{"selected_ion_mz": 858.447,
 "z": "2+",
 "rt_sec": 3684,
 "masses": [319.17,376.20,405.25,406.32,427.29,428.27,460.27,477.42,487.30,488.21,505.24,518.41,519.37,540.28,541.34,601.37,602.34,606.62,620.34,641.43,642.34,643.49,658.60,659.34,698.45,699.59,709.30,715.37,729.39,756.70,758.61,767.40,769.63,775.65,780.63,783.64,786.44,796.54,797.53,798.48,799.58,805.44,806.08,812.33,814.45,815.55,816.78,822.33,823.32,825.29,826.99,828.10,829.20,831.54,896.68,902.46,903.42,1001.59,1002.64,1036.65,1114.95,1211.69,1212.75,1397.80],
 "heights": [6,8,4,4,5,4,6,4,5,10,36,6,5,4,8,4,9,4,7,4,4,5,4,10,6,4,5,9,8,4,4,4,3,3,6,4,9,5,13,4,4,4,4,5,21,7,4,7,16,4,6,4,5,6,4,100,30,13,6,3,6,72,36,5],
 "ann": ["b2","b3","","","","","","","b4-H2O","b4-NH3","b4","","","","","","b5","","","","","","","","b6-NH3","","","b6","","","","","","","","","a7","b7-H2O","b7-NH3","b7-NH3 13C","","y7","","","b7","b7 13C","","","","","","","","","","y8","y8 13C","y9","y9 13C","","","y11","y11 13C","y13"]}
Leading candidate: [+57.0215]-FNGEPIVPSESIEIK (prob. 0.80)
Precursor neutral mass: 1714.879 Da

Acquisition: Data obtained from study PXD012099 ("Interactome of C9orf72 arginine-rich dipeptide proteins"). Species of origin: Drosophila melanogaster. Sample conditions: material: brain (adult neurons); genotype: elavGS-driven polyPR (90-100 repeats) with GSTAP tag; treatment: bait: polyPR; extract: tandem affinity purification (GSTAP). enzyme=trypsin. Run on LTQ Orbitrap Velos, fragmented with CID. MS2 resolution: low (0.5 m/z tolerance).